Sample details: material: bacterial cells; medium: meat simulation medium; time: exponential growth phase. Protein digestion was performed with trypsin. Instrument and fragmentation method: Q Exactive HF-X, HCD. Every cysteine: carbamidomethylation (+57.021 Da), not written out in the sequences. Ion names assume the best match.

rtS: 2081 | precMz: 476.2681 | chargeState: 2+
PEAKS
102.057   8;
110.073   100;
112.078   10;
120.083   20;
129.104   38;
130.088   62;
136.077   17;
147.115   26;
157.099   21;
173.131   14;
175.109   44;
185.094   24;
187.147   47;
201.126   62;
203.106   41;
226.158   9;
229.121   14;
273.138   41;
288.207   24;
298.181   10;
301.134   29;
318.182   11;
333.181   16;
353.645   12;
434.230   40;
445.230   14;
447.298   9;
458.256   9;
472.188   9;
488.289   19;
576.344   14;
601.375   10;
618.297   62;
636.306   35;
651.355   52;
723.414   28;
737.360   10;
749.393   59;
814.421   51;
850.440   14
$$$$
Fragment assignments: y1 147.115 | y4 447.298 | y5 576.344 | y6 723.414 | b2 229.121 | y1-H2O 129.104 | y1-NH3 130.088 | a2 201.126 | Imm-E 102.057 | Imm-F 120.083
Peptide: DLFETAKK - almost certain, 98%
Modifications: none; Cleavages seen: 4 of 7; Precursor neutral mass: 950.522 Da